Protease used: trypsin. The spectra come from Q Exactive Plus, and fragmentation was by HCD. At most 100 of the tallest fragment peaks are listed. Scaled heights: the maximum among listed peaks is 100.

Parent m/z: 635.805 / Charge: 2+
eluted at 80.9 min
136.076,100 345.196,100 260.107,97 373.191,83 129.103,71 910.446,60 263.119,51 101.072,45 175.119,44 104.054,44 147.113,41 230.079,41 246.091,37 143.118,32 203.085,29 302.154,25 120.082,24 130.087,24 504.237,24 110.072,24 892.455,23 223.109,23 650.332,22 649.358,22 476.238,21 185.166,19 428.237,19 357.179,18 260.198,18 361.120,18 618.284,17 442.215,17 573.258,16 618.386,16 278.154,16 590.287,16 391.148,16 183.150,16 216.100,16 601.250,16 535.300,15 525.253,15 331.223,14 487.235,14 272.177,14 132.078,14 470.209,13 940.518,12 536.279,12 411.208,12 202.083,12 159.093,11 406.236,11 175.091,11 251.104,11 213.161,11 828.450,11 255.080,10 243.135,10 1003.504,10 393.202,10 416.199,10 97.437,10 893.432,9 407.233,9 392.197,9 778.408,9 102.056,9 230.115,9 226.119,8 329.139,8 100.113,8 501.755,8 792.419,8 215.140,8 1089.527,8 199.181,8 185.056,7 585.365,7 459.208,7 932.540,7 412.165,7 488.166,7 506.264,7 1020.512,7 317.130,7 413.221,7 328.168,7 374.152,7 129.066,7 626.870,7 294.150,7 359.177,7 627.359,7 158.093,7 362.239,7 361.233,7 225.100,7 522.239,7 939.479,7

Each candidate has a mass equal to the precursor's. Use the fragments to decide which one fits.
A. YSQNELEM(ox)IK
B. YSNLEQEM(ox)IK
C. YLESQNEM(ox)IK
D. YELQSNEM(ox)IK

A = YSQNELEM(ox)IK.

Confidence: 0.99
Peak identities: 136.08 -> imm. Y, 129.10 -> y1-H2O, 101.07 -> imm. Q, 104.05 -> imm. M, 147.11 -> y1, 130.09 -> y1-NH3, 892.46 -> y7, 223.11 -> a2, 649.36 -> y5, 260.20 -> y2, 536.28 -> y4, 251.10 -> b2, 828.45 -> y7-CH4SO, 407.23 -> y3, 778.41 -> y6, 102.06 -> imm. E, 501.76 -> y8-H2O++, 1089.53 -> y9-H2O, 585.37 -> y5-CH4SO, 1020.51 -> y8